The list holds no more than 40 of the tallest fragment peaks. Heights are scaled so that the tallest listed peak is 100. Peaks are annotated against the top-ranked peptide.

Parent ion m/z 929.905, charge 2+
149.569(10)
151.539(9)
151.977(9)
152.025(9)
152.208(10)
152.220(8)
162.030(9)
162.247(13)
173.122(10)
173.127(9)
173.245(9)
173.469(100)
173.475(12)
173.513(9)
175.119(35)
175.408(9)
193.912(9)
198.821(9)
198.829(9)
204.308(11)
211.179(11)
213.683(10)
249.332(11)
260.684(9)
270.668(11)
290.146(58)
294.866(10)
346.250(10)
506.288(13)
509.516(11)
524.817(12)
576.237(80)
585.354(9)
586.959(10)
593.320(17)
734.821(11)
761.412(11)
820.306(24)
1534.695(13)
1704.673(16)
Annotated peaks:
- 175.119: y1
- 290.146: y2
- 576.237: y5
- 820.306: y7
- 506.288: b2
- 593.320: b3
- 761.412: b5
Leading candidate: (itraq8)-NSSPAYDEDGNDDR
Match probability: 99%
PTMs: an iTRAQ 8-plex tag on the N-terminus | Calculated mass: 1857.7920 Da | Explained intensity: 36% | Taxon: Saccharomyces cerevisiae | Measured neutral mass: 1857.795 Da | Stretches of unproven order: N1-S2, P4-A5, Y6-D7, E8-D9, G10-D12

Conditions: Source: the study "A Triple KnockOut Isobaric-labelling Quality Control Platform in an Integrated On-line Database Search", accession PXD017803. Origin (species): Saccharomyces cerevisiae. Yeast digests labelled with TMTpro following the SL-TMT protocol; analysed on Orbitrap Fusion/Fusion Lumos by real-time search SPS-MS3 or high-resolution MS2. Peptides were produced with trypsin as the protease. Fragmentation type: HCD.